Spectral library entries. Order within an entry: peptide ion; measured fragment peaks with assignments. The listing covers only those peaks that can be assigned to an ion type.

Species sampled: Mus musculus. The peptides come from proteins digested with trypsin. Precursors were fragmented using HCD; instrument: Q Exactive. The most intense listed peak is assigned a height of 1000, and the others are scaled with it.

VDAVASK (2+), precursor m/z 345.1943
mz 129.10 intens 1000 "y1-H2O"
mz 147.11 intens 630 "y1"
mz 130.09 intens 509 "y1-NH3"
mz 234.15 intens 317 "y2"
mz 305.18 intens 204 "y3"
mz 590.31 intens 153 "y6"
mz 286.14 intens 152 "b3"
mz 475.29 intens 108 "y5"
mz 216.13 intens 103 "y2-H2O"
mz 187.11 intens 90 "a2"
mz 215.10 intens 86 "b2"
mz 258.15 intens 62 "a3"
ID confidence: 0.99

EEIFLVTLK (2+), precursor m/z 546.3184
mz 120.08 intens 1000 "Imm-F"
mz 233.16 intens 431 "internal IF-CO"
mz 361.24 intens 339 "y3"
mz 147.11 intens 319 "y1"
mz 261.16 intens 307 "internal IF"
mz 720.46 intens 276 "y6"
mz 231.10 intens 275 "a2"
mz 129.10 intens 238 "y1-H2O"
mz 460.31 intens 232 "y4"
mz 260.20 intens 230 "y2"
mz 573.39 intens 210 "y5"
mz 259.09 intens 189 "b2"
mz 187.14 intens 177 "internal TL-CO"
mz 241.08 intens 167 "b2-H2O"
mz 130.09 intens 144 "y1-NH3"
mz 354.17 intens 116 "b3-H2O"
mz 296.20 intens 116 "internal LVT-H2O"
mz 215.14 intens 104 "internal TL"
mz 314.21 intens 81 "internal LVT"
mz 213.16 intens 75 "internal LV"
mz 201.12 intens 70 "internal VT"
mz 183.11 intens 70 "internal VT-H2O"
mz 833.55 intens 69 "y7"
mz 185.16 intens 49 "internal LV-CO"
mz 374.24 intens 47 "internal IFL"
mz 173.13 intens 25 "internal VT-CO"
mz 242.19 intens 25 "y2-H2O"
mz 197.13 intens 25 "internal TL-H2O"
ID confidence: 0.99